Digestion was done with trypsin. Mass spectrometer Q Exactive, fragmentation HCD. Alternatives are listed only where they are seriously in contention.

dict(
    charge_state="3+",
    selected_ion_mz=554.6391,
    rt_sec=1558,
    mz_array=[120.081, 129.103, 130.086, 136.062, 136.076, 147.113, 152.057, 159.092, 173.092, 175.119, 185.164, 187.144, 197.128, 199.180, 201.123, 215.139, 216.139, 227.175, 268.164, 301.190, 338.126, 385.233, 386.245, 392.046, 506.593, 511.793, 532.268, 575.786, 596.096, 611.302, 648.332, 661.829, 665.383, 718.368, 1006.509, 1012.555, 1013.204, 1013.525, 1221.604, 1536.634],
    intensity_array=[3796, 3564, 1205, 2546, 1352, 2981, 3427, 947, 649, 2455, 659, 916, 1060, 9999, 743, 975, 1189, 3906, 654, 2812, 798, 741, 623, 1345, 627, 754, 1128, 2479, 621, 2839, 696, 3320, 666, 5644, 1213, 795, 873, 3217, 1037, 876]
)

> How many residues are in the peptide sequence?
Residues: 15.

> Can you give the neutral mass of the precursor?
M = (m/z − 1.00728) × 3 = 1660.895 Da.

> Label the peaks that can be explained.
147.113: y1 +K, 1006.509: y8, 532.268: y9++ +G, 575.786: y10++ +S, 1221.604: y11 +A, 611.302: y11++, 661.829: y12++ +T, 718.368: y13++ +L, 227.175: b2 +LI, 129.103: y1-H2O, 130.086: y1-NH3, 199.180: a2, 173.092: TA internal, 187.144: LT-CO internal, 197.128: LT-H2O internal, 215.139: LT internal, 120.081: imm F, 159.092: imm W

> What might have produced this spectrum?
LILTASGGPFRTWDK
Estimated probability: 0.99

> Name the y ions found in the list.
y1, y8, y9, y10, y11, y12 and y13.

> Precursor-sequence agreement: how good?
Theoretical m/z 554.6385; mass error +1.1 ppm.

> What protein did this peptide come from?
1-deoxy-D-xylulose 5-phosphate reductoisomerase (dxr, B8GWR7), residues 174 to 188.